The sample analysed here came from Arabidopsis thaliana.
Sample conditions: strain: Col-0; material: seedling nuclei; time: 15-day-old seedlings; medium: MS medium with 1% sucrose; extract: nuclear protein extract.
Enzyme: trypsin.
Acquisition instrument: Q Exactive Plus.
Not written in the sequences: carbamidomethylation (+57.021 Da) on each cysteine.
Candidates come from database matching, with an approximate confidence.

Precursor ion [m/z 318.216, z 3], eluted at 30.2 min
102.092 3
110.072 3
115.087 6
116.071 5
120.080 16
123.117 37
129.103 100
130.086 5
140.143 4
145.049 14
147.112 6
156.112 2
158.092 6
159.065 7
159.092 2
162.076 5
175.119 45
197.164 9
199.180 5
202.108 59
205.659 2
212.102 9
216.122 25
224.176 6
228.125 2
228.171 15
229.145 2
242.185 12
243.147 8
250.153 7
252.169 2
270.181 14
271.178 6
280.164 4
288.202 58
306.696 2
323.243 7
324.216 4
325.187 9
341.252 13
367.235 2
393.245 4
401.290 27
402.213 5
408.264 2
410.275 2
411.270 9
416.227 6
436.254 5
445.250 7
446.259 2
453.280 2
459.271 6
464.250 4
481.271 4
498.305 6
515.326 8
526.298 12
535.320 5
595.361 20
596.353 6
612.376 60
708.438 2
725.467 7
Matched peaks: {"175.12": "y1", "288.20": "y2", "401.29": "y3", "515.33": "y4", "612.38": "y5", "306.70": "y5^2+", "725.47": "y6", "228.17": "b2", "341.25": "b3", "158.09": "y1-NH3", "271.18": "y2-NH3", "498.31": "y4-NH3", "595.36": "y5-NH3", "708.44": "y6-NH3", "323.24": "b3-H2O", "535.32": "b5-NH3", "324.22": "b6-H2O^2+", "325.19": "int. LPN", "453.28": "int. KLPN"}
Candidates, best first:
* VKLPNLIR (prob. 0.99)
Modified residues: none | Formula: C44H81N13O10 | Calculated mass: 951.6229 Da | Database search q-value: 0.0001 | Precursor neutral mass: 951.626 Da | Order taken from the database: V1-K2